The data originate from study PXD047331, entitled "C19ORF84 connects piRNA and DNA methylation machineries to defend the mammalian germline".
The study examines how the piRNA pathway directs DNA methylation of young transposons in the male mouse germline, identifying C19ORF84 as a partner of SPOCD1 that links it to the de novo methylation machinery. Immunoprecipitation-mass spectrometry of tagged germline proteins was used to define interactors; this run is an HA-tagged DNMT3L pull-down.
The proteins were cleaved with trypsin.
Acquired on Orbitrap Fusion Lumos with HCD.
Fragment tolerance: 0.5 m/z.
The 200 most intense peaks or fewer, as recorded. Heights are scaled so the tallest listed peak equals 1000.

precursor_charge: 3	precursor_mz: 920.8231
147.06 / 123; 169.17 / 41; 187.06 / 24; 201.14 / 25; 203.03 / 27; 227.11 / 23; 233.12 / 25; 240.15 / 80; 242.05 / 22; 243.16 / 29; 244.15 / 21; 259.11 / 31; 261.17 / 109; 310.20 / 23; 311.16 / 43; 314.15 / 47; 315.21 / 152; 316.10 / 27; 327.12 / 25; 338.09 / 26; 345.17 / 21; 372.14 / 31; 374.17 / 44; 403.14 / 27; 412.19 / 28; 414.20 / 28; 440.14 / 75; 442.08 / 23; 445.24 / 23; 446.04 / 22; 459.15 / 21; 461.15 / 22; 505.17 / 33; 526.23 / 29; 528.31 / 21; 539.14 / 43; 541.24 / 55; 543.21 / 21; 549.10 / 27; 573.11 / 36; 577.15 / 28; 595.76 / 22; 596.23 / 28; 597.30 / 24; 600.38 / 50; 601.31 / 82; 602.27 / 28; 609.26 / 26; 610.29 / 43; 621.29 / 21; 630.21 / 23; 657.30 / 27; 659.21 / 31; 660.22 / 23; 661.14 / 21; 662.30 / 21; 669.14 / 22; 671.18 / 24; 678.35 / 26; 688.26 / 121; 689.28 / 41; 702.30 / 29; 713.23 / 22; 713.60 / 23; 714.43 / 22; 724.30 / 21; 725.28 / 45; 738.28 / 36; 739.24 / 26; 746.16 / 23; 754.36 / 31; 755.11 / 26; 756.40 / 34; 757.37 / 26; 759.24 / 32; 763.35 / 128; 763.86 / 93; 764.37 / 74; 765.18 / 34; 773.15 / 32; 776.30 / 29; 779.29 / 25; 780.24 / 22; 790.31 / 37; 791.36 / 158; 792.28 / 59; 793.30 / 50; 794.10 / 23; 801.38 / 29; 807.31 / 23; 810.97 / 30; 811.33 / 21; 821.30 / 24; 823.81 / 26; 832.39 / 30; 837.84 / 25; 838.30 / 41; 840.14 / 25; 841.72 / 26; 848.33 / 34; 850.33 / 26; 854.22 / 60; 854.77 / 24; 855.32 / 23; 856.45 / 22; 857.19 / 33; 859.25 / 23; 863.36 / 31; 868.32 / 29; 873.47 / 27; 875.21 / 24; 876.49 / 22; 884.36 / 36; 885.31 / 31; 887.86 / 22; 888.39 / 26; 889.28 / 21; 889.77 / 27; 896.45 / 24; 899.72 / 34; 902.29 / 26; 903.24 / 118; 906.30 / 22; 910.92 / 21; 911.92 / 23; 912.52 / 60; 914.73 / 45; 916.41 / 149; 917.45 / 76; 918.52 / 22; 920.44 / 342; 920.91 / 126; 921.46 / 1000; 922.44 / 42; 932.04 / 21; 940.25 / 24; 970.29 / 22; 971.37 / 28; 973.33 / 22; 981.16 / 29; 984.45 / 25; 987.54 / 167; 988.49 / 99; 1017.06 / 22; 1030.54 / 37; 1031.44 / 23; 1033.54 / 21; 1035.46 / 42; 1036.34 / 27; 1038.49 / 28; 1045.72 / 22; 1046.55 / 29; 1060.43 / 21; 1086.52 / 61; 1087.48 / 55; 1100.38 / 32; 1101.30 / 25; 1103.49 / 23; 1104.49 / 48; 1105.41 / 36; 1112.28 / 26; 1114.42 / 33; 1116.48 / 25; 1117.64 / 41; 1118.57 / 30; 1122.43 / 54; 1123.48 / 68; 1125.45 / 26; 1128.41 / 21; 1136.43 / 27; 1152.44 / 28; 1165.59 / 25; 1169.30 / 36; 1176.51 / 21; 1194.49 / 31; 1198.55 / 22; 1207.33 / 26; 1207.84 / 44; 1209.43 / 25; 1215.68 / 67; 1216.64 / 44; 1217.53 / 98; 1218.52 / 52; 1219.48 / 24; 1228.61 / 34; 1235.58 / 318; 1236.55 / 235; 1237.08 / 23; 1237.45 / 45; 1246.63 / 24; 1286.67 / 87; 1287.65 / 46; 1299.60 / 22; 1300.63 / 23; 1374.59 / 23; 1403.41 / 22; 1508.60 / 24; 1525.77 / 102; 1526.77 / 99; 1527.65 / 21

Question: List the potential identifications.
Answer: KYAVDDVPFSIPAAAEVADLSNIINK [0.99]

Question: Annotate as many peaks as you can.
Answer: y1 147.06; y2 261.17; y3 374.17; y5 601.31; y5 13C 602.27; y6 688.26; y6 13C 689.28; b13++ 702.30; y15++ 763.35; b7 791.36; b7 13C 792.28; y7 801.38; b16++ 837.84; y17++ 863.36; b8 888.39; y8 916.41; y8 13C 917.45; y9 987.54; y9 13C 988.49; b9 1035.46; b9 13C 1036.34; y10 1086.52; b10-H2O 1104.49; b10-H2O 13C 1105.41; b10 1122.43; y11-NH3 1198.55; y11 1215.68; y11 13C 1216.64; b11-H2O 1217.53; b11 1235.58; b11 13C 1236.55; y12 1286.67; y12 13C 1287.65; y15 1525.77; y15 13C 1526.77

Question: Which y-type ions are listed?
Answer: y1, y2, y3, y5, y6, y7, y8, y9, y10, y11, y12, y15 and y17.

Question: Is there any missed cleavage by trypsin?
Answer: No cut occurred after K1, so the count is 1.